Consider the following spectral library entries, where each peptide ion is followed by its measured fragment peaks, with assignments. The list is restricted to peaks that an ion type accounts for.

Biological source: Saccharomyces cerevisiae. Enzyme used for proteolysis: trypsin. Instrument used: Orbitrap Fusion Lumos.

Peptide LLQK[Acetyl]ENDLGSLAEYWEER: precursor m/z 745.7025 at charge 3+
159.0915	7	imm(W)
173.1283	9	internal SL-CO
175.1188	34	y1
199.1803	18	a2
201.1233	10	internal SL
227.1755	13	b2
304.1616	21	y2
316.1293	7	internal WE
433.2043	11	y3
442.2296	13	b7++
525.3398	9	b4
561.7931	8	b10-H2O++
619.2830	37	y4
654.3829	8	b5
782.3466	58	y5
883.4515	49	b7
893.3768	10	y6-H2O
911.3892	75	y6
982.4262	100	y7
996.5355	11	b8
1053.5570	8	b9
1095.5104	13	y8
1122.5786	25	b10-H2O
1140.5897	12	b10
1182.5446	8	y9
1221.5537	8	y10-H2O
1239.5634	30	y10
Probability: 0.98